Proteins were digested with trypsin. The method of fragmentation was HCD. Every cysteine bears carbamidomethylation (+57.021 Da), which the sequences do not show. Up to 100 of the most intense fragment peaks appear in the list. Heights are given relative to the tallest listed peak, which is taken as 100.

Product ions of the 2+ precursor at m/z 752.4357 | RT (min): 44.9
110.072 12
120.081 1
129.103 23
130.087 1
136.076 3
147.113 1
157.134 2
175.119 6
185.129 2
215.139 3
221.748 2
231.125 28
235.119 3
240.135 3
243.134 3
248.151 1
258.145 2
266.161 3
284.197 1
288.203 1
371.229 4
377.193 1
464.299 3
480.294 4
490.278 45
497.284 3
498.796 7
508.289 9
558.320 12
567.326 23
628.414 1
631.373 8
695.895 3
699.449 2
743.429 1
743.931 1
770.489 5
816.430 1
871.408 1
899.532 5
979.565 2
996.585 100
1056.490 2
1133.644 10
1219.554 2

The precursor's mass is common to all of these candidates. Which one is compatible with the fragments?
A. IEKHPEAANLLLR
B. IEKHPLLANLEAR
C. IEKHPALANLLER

A, IEKHPEAANLLLR.

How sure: 99%
Fragment assignments: {"H immonium": 110.072, "y1": 175.119, "a2": 215.139, "internal HP": 235.119, "internal EK-H2O": 240.135, "b2": 243.134, "internal EK": 258.145, "internal KH": 266.161, "y2": 288.203, "b3": 371.229, "a4": 480.294, "b4-H2O": 490.278, "y9²⁺": 498.796, "b4": 508.289, "y10-H2O²⁺": 558.320, "y10²⁺": 567.326, "y5": 628.414, "y11²⁺": 631.373, "y12²⁺": 695.895, "y6": 699.449, "precursor-H2O²⁺": 743.429, "precursor-NH3²⁺": 743.931, "y7": 770.489, "y8": 899.532, "y9-NH3": 979.565, "y9": 996.585, "y10": 1133.644}